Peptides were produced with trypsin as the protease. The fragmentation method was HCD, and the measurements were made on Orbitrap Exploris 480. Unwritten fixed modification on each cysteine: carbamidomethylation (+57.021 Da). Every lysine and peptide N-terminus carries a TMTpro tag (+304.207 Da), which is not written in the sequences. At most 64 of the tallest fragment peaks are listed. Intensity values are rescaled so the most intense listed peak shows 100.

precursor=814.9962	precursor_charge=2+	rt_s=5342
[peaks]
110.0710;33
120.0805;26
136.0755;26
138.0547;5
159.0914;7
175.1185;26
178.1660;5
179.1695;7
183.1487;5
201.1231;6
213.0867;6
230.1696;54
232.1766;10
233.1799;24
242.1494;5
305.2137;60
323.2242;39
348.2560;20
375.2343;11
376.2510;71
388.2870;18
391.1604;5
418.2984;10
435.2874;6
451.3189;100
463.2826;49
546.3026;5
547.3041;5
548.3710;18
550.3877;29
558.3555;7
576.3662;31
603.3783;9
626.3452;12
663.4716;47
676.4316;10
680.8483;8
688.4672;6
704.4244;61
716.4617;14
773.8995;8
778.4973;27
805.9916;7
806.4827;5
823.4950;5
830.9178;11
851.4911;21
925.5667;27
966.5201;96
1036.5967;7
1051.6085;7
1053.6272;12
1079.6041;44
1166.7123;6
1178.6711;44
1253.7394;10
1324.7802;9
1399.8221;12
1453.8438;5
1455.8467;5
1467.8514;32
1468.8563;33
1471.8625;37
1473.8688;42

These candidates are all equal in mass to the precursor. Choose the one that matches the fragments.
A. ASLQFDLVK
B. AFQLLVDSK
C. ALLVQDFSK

Option A.

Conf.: confident, 99%
Interpreted peaks:
120.0805 → immonium F
201.1231 → internal SL
242.1494 → internal LQ
305.2137 → cleaved tag
348.2560 → a1
376.2510 → b1
391.1604 → internal QFD
435.2874 → a2
451.3189 → y1
463.2826 → b2
548.3710 → a3
550.3877 → y2
558.3555 → b3-H2O
576.3662 → b3
663.4716 → y3
676.4316 → a4
704.4244 → b4
778.4973 → y4
805.9916 → precursor-H2O²⁺
806.4827 → precursor-NH3²⁺
823.4950 → a5
851.4911 → b5
925.5667 → y5
966.5201 → b6
1036.5967 → y6-NH3
1051.6085 → a7
1053.6272 → y6
1079.6041 → b7
1166.7123 → y7
1178.6711 → b8
1253.7394 → y8